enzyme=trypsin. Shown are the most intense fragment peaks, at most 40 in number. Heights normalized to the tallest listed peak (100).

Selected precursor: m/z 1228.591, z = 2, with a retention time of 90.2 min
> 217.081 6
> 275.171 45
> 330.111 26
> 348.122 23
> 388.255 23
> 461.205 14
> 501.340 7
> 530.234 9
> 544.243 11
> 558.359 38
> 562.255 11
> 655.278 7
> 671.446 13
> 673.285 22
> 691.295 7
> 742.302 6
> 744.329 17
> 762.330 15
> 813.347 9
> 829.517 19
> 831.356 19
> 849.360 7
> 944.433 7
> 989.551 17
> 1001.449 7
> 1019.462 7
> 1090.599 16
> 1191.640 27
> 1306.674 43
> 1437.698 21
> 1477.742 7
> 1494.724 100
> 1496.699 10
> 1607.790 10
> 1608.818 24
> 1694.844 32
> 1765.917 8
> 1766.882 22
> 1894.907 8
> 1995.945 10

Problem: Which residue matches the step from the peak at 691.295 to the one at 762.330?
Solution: Difference 71.035, in line with alanine (A) (residue mass 71.037).

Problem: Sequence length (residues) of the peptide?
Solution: It has 24 residues.

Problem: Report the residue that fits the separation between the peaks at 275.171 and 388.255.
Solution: The distance between the peaks is 113.084, which fits the residue mass of leucine or isoleucine (L/I), 113.084.

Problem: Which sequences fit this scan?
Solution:
1. DTMLTEASLGMDTTC(cam)GTLGLIGAK (confident, 99%)

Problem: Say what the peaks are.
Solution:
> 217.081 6 [b2]
> 275.171 45 [y3]
> 330.111 26 [b3-H2O]
> 348.122 23 [b3]
> 388.255 23 [y4]
> 461.205 14 [b4]
> 501.340 7 [y5]
> 530.234 9 [?]
> 544.243 11 [b5-H2O]
> 558.359 38 [y6]
> 562.255 11 [b5]
> 655.278 7 [?]
> 671.446 13 [y7]
> 673.285 22 [b6-H2O]
> 691.295 7 [b6]
> 742.302 6 [?]
> 744.329 17 [b7-H2O]
> 762.330 15 [b7]
> 813.347 9 [?]
> 829.517 19 [y9]
> 831.356 19 [b8-H2O]
> 849.360 7 [b8]
> 944.433 7 [b9-H2O]
> 989.551 17 [y10]
> 1001.449 7 [b10-H2O]
> 1019.462 7 [b10]
> 1090.599 16 [y11]
> 1191.640 27 [y12]
> 1306.674 43 [y13]
> 1437.698 21 [y14]
> 1477.742 7 [?]
> 1494.724 100 [y15]
> 1496.699 10 [?]
> 1607.790 10 [y16]
> 1608.818 24 [?]
> 1694.844 32 [y17]
> 1765.917 8 [?]
> 1766.882 22 [?]
> 1894.907 8 [y19]
> 1995.945 10 [y20]

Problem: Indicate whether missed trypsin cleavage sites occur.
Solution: Zero missed sites.

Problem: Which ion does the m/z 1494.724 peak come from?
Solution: Assignment for m/z 1494.724: y15, i.e. the last 15 residues (GMDTTCGTLGLIGAK), charge 1+.